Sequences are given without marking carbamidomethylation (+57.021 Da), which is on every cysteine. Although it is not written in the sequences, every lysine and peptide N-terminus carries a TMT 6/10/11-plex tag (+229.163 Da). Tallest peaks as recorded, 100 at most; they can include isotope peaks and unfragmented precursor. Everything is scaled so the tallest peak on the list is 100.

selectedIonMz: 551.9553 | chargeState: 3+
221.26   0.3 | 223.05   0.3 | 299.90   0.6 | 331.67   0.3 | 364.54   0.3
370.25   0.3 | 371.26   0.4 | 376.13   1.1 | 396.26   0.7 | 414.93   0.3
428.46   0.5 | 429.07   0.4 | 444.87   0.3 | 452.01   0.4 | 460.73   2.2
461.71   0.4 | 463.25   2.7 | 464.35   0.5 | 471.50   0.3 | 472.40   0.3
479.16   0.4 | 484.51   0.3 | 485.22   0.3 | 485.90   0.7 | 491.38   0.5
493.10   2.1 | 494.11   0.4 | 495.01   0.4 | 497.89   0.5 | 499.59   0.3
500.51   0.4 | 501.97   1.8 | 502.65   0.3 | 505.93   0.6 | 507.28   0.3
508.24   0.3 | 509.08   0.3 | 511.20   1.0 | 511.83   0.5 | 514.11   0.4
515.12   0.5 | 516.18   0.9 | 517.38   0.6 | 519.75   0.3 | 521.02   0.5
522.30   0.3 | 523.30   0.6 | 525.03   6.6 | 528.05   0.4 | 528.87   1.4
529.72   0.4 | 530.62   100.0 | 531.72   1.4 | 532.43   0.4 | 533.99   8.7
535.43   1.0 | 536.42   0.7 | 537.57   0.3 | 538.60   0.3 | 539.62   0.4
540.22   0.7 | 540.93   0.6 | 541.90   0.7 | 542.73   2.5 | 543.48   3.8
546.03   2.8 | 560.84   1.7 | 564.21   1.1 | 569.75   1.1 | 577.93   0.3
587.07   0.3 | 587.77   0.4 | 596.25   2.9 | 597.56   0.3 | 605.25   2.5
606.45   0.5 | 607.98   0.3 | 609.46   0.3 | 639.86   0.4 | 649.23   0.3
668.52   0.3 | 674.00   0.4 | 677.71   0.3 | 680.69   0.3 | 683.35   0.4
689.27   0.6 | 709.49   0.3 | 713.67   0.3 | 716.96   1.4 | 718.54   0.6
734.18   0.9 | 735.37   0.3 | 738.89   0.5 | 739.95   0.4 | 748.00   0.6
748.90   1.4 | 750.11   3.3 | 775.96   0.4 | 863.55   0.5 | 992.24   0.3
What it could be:
#1 RM[Oxidation]EEEEAASK, probability 99%
Modified residues: oxidation on M2
Error: -0.3 ppm
Explained intensity: 16%
Protein: tRNA pseudouridine synthase 1 (PUS1, Q12211)
Protein's organism: Saccharomyces cerevisiae
Order not shown by the fragments: R1-E5, S9-K10
Peak labels:
460.73: b5²⁺
463.25: y2
464.35: y2 iso1
525.03: b6²⁺
533.99: y3
546.03: p-H2O³⁺
596.25: b8²⁺
605.25: y4
606.45: y4 iso1

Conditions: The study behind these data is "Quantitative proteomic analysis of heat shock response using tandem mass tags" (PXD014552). Species of origin: Saccharomyces cerevisiae. Recorded for this sample: run type: fraction series; method: TMT 2-plex, multinotch SPS-MS3, Orbitrap Fusion; fraction: fraction 9. Expect fragment mass errors of up to 0.5 m/z.